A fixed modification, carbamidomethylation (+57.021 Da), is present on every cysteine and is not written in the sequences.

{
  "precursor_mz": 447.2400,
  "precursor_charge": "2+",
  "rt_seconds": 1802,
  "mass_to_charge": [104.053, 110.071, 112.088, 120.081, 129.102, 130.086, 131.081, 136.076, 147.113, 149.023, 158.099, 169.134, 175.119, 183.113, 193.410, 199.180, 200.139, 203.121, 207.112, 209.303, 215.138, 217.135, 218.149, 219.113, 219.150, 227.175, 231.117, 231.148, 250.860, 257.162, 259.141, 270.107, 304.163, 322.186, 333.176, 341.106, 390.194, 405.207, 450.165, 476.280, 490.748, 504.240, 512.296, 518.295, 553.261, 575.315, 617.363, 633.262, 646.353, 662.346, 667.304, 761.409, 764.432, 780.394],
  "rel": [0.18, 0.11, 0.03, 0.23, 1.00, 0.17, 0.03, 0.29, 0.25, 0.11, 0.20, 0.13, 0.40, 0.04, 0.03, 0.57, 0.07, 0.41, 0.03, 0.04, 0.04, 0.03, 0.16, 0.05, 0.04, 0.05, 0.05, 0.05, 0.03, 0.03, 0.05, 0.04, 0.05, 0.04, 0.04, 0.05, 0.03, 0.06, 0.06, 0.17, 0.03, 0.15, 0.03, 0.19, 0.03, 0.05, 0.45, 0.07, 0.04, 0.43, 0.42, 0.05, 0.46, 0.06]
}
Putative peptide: LLYGNDAK
Assignment confidence: 99%
Modifications: none
Elemental formula: C40H64N10O13
Mass error: +0.0 ppm
Share of listed intensity explained: 42%
Backbone bonds with an ion: 6 of 7
Protein match: Large ribosomal subunit protein mL37 (MRPL37, Q9BZE1)
Protein's organism: Homo sapiens
Order taken from the database: G4-N5
Ion assignments: 129.10 y1-H2O; 130.09 y1-NH3; 136.08 imm(Y); 147.11 y1; 199.18 a2; 200.14 y2-H2O; 218.15 y2; 219.15 y2 M+1; 227.18 b2; 333.18 y3; 450.17 int(YGND); 504.24 y5; 667.30 y6; 780.39 y7

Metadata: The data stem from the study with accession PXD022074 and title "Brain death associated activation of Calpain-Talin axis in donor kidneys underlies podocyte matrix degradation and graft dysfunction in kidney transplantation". The sample was obtained from Homo sapiens. Sample details: run type: fraction series; material: kidney cortex biopsy, pooled; fraction: gel slice 15. The digestion used trypsin. MS instrument: Q Exactive HF.